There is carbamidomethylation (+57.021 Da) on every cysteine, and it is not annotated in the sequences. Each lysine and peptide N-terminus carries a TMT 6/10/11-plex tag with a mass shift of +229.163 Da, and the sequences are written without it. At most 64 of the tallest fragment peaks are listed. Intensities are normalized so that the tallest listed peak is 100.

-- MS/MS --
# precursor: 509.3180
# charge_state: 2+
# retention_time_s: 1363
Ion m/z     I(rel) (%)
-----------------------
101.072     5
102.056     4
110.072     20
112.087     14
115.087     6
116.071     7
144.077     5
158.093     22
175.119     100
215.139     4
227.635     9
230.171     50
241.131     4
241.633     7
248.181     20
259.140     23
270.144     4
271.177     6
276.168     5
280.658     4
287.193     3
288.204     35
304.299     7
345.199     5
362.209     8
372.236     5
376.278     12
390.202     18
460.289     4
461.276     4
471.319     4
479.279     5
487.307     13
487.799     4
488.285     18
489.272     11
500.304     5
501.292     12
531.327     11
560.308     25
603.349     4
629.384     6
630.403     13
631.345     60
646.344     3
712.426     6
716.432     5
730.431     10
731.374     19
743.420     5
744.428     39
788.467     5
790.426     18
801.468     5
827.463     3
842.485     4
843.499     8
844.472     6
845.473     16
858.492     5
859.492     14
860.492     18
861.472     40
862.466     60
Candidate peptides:
1) GLAGTTIR, 0.50
2) LQGTTIR, 0.30
3) something unlisted, 0.20
The evidence is split between these peptides.
Fragment assignments (best match): 175.119 [y_1], 288.204 [y_2], 287.193 [b_1], 471.319 [b_3], 629.384 [b_5], 730.431 [b_6], 158.093 [y_1-NH3], 271.177 [y_2-NH3], 712.426 [b_6-H2O], 112.087 [imm R-NH3], 230.171 [tag ion]

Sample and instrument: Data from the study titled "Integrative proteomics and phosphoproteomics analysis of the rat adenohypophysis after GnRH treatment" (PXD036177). Derived from Rattus norvegicus. The sample: material: adenohypophysis; multiplexed conditions: negative control and GnRH (gonadorelin) treated. Proteolysis: trypsin. Mass spectrometer Q Exactive HF, fragmentation HCD.